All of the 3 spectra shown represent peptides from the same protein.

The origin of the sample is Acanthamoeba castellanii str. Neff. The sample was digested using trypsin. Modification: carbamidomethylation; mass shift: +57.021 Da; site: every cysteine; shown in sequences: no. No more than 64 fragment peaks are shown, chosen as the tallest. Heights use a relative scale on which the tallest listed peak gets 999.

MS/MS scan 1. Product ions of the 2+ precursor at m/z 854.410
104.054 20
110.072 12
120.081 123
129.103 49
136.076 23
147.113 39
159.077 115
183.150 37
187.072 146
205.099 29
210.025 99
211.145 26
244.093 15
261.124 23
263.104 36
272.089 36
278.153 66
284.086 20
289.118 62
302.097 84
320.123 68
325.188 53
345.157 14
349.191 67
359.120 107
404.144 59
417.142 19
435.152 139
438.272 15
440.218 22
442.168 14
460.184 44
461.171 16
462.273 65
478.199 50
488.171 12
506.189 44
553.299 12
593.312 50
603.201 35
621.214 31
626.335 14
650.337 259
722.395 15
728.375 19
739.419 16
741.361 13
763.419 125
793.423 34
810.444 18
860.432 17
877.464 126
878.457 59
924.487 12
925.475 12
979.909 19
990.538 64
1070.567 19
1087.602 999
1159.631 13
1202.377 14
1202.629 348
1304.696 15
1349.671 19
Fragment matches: 104.054 [imm(M)]; 120.081 [imm(F)]; 129.103 [y1-H2O]; 147.113 [y1]; 159.077 [a2]; 183.150 [int(PL-CO)]; 187.072 [b2]; 205.099 [int(GF)]; 211.145 [int(PL)]; 244.093 [int(ADG)]; 261.124 [y2-NH3]; 263.104 [int(FD)]; 278.153 [y2]; 284.086 [b3-H2O]; 302.097 [b3]; 320.123 [int(DGF)]; 325.188 [int(PLN)]; 349.191 [y3]; 359.120 [b4]; 435.152 [int(DGFD)]; 438.272 [int(PLNI)]; 462.273 [y4]; 506.189 [b5]; 593.312 [y5]; 603.201 [b6-H2O]; 621.214 [b6]; 626.335 [int(PLNIGM)]; 650.337 [y6]; 763.419 [y7]; 860.432 [y8-NH3]; 877.464 [y8]; 990.538 [y9]; 1070.567 [y10-NH3]; 1087.602 [y10]; 1202.629 [y11]
Peptide candidates: {"DADGFDPLNIGMLAMK": "confident"}

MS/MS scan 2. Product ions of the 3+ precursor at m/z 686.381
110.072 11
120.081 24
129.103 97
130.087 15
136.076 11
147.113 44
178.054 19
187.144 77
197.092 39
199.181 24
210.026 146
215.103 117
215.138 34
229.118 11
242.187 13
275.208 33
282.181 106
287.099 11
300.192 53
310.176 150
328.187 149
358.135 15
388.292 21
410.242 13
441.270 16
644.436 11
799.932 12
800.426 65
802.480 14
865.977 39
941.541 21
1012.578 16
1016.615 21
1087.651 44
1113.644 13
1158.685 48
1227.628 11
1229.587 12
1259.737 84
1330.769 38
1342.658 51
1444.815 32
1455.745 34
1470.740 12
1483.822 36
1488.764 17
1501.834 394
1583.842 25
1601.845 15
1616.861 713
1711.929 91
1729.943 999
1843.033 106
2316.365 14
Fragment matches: 129.103 [y1-H2O]; 130.087 [y1-NH3]; 147.113 [y1]; 187.144 [int(TI-CO)]; 197.092 [b2-H2O]; 215.103 [b2]; 215.138 [int(TI)]; 229.118 [int(ID)]; 242.187 [int(LK)]; 275.208 [y2]; 287.099 [int(DGN)]; 300.192 [a3]; 310.176 [b3-H2O]; 328.187 [b3]; 358.135 [int(DGNA)]; 388.292 [y3]; 441.270 [b4]; 799.932 [y15-H2O++]; 800.426 [y15-NH3++]; 802.480 [y6]; 1016.615 [y8]; 1087.651 [y9]; 1158.685 [y10]; 1259.737 [y11]; 1330.769 [y12]; 1444.815 [y13]; 1483.822 [y14-H2O]; 1501.834 [y14]; 1616.861 [y15]; 1711.929 [y16-H2O]; 1729.943 [y16]; 1843.033 [y17]
Peptide candidates: {"(ac)-ATIIDGNATAATIREELKK": "confident"}

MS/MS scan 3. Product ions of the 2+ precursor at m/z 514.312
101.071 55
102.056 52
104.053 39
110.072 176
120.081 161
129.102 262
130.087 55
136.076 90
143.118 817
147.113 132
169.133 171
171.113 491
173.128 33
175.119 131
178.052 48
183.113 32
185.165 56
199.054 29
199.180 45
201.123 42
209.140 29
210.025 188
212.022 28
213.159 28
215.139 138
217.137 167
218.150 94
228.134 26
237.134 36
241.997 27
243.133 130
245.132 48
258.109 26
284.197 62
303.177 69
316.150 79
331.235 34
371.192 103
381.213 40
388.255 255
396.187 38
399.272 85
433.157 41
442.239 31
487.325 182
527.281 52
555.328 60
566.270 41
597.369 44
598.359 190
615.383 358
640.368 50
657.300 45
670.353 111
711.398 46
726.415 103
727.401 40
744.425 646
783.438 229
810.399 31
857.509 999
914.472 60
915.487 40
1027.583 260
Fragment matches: 101.071 [imm(Q)]; 102.056 [imm(E)]; 129.102 [y1-H2O]; 130.087 [y1-NH3]; 143.118 [a2]; 147.113 [y1]; 171.113 [b2]; 185.165 [int(VL-CO)]; 201.123 [y2-NH3]; 213.159 [int(VL)]; 215.139 [int(LE-CO)]; 218.150 [y2]; 228.134 [int(QV)]; 243.133 [int(LE)]; 258.109 [int(EQ)]; 284.197 [b3]; 331.235 [y3]; 371.192 [int(LEQ)]; 388.255 [y4]; 487.325 [y5]; 598.359 [y6-NH3]; 615.383 [y6]; 640.368 [b6]; 726.415 [y7-H2O]; 727.401 [y7-NH3]; 744.425 [y7]; 857.509 [y8]
Peptide candidates: {"AVLEQVGLAK": "confident"}

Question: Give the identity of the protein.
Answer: Tetrahydrofolate dehydrogenase/cyclohydrolase, NAD(P)binding domain containing protein (ACA1_187720, L8GS91).

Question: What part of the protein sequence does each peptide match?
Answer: ATIIDGNATAATIREELKK (2-20), AVLEQVGLAK (108-117), DADGFDPLNIGMLAMK (118-133).

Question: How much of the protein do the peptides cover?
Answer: The coverage comes to 45 of 294 residues, or 15%.